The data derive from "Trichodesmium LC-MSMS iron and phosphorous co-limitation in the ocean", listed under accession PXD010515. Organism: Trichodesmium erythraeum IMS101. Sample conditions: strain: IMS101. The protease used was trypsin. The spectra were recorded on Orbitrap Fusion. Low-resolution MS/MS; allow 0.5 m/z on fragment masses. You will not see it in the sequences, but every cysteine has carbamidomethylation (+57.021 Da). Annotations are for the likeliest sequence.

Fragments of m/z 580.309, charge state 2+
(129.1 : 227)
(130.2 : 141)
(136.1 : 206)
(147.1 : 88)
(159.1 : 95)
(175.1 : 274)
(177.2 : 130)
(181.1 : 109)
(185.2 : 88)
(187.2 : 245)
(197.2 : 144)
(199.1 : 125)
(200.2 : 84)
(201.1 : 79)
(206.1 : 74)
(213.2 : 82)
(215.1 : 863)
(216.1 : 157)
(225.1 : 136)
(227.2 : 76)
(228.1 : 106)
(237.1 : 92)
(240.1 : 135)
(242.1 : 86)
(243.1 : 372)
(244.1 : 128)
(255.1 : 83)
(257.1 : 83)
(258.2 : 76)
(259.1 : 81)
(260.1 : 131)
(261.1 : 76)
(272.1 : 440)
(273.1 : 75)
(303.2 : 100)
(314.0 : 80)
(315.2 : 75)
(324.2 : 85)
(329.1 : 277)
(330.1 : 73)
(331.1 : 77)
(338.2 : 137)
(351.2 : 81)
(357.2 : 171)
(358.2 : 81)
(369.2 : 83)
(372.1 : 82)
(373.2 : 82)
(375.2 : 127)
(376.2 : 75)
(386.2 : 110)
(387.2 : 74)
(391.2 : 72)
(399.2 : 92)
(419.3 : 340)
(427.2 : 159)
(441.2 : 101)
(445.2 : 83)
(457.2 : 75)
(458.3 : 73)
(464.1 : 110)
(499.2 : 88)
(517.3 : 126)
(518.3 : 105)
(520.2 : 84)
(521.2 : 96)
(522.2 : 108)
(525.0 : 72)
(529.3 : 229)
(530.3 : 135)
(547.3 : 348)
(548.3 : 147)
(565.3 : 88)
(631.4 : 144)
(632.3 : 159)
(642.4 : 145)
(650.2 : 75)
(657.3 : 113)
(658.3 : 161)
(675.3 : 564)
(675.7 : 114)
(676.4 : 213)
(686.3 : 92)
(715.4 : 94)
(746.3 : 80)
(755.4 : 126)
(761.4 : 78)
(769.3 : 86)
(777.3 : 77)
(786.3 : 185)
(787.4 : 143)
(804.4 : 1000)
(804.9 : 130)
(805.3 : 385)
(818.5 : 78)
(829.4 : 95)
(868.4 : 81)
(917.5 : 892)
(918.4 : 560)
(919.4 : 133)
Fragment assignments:
| m/z | ion |
|---|---|
| 175.1 | y1 +R |
| 272.1 | y2 +P |
| 419.3 | y3 +F |
| 547.3 | y4 +Q |
| 675.3 | y5 +Q |
| 804.4 | y6 +E |
| 917.5 | y7 +L |
| 243.1 | b2 +EI |
| 255.1 | y2-NH3 |
| 658.3 | y5-NH3 |
| 786.3 | y6-H2O |
| 225.1 | b2-H2O |
| 338.2 | b3-H2O |
| 215.1 | a2 |
| 457.2 | a4 |
| 548.3 | y4 iso1 |
| 918.4 | y7 iso1 |
Possible sequences:
* EILEQQFPR - 99%
Molecular formula: C52H82N14O16; Calculated monoisotopic mass: 1158.6033 Da; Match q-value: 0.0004; Species: Trichodesmium erythraeum; Observed mass: 1158.603 Da; Stretches of unproven order: E1-I2